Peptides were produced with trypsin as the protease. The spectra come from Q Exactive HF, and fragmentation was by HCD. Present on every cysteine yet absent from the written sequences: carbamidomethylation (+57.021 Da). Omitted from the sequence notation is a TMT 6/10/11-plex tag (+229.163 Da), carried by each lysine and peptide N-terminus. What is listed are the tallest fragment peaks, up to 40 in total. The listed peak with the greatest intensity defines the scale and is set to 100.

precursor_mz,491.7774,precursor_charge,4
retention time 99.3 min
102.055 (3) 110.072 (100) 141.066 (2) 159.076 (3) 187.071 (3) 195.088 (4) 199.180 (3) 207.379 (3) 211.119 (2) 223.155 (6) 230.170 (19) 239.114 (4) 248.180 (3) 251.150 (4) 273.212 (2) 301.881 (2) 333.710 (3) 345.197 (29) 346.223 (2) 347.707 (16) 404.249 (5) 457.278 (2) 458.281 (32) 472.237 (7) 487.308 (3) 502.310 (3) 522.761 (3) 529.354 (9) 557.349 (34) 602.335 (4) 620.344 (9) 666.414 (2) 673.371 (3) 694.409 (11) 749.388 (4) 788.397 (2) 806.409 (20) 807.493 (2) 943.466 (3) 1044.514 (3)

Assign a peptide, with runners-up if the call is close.
N[Deamidated]LVHIITHGEEKD (prob. 99%)

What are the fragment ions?
y3 at 620.34 | y4 at 749.39 | y5 at 806.41 | y6 at 943.47 | y6^2 at 472.24 | y7 at 1044.51 | y7^2 at 522.76 | b1 at 345.20 | b2 at 458.28 | b3 at 557.35 | b4 at 694.41 | b4^2 at 347.71 | b5 at 807.49 | b5^2 at 404.25 | y3-H2O at 602.34 | y5-H2O at 788.40 | b7-H2O^2 at 502.31 | a3 at 529.35 | a4 at 666.41 | int GE-CO at 159.08 | int GE at 187.07 | int HG at 195.09 | int TH-CO at 211.12 | int HI-CO at 223.16 | int TH at 239.11 | int HI at 251.15 | int EK at 487.31 | int GEEK at 673.37 | imm. E at 102.06 | imm. H at 110.07 | intact tag at 230.17